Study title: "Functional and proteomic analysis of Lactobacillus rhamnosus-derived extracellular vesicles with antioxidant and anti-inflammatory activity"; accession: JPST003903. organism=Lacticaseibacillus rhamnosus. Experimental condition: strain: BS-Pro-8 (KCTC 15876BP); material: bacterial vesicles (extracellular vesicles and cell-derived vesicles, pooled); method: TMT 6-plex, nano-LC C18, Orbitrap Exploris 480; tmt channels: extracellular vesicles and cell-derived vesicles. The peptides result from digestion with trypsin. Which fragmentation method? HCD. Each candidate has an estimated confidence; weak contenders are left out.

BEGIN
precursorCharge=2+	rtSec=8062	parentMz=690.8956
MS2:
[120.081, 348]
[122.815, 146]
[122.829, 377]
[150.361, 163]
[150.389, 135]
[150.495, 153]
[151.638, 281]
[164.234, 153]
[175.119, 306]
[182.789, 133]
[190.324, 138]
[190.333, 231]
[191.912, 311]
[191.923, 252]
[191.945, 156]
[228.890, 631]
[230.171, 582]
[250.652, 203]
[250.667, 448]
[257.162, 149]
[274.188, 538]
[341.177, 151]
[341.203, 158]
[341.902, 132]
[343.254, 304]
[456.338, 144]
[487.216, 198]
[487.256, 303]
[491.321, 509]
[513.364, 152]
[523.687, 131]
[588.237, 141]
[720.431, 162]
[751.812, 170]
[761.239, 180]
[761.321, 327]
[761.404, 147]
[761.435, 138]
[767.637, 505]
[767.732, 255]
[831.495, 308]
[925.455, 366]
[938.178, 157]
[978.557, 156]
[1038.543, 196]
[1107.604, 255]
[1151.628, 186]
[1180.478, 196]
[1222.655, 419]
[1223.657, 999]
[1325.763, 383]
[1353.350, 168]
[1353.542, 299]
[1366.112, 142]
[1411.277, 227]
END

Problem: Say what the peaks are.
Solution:
175.119 y1 +R
274.188 y2 +V
925.455 y8
1038.543 y9 +I
343.254 b1 +[+229.1629]-L
456.338 b2 +I
513.364 b3 +G
831.495 b6 +FGN
978.557 b7 +F
1107.604 b8 +E
257.162 y2-NH3
120.081 immonium F
230.171 cleaved tag

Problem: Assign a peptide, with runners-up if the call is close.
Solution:
1. [+229.1629]-LIGFGNFEVR (0.99)

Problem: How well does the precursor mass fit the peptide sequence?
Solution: The computed m/z is 690.8955; the error is therefore +0.2 ppm.

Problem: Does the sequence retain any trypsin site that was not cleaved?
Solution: No, none.